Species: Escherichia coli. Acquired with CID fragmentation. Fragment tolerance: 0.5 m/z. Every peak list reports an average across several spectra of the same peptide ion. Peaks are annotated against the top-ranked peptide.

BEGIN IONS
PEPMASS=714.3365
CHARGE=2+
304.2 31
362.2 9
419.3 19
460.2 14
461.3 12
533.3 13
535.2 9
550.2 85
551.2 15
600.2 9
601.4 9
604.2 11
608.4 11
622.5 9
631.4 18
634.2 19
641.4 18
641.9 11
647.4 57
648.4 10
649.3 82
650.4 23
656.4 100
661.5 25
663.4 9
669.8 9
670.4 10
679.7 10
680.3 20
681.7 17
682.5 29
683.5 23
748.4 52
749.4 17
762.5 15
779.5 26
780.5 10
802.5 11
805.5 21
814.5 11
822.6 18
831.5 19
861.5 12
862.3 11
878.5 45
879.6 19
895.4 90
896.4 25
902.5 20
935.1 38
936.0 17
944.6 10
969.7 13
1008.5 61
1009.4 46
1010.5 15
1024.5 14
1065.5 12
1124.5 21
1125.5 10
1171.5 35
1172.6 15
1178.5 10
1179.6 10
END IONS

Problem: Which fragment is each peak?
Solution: 304.2 y(2), 419.3 y(3), 533.3 b(5), 550.2 y(4), 551.2 y(4) isotope, 649.3 y(5), 650.4 y(5) isotope, 680.3 b(6), 748.4 y(6), 749.4 y(6) isotope, 779.5 b(7), 780.5 b(7) isotope, 861.5 b(8)-NH3, 878.5 b(8), 879.6 b(8) isotope, 895.4 y(7), 896.4 y(7) isotope, 1008.5 y(8), 1124.5 b(10), 1125.5 b(10) isotope, 1171.5 y(9), 1172.6 y(9) isotope

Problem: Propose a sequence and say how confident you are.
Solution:
- AGQYLM(ox)VVMDER (prob. 0.99)

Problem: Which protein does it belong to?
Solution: NAD(P)H-flavin reductase (fre, P0AEN1), residues 33 to 44.